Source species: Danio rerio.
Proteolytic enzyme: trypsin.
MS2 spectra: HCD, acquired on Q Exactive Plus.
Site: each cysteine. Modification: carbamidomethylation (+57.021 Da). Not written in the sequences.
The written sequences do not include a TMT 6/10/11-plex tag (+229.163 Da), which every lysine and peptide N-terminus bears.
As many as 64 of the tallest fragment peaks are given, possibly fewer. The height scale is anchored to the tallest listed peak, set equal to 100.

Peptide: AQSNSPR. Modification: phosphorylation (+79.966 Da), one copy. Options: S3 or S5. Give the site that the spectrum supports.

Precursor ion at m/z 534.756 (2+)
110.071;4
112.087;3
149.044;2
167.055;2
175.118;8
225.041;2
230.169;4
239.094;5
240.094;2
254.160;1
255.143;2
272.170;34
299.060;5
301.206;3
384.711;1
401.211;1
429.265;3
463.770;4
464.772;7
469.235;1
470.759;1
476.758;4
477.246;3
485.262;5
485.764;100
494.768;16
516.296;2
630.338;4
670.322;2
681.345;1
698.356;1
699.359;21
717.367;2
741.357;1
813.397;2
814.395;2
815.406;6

AQSNS[Phospho]PR, with S5 as the site. b3 at 516.296 and b4 at 630.338 can be explained by S5 but not by S3.

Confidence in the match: almost certain, 99%
Fragment ions: 485.764 precursor-H3PO4^2+, 272.170 y2, 699.359 b5-H3PO4, 175.118 y1, 630.338 b4, 230.169 whole tag, 429.265 b2, 112.087 imm R-NH3, 301.206 b1, 255.143 y2-NH3, 516.296 b3, 670.322 y6-H3PO4, 254.160 y2-H2O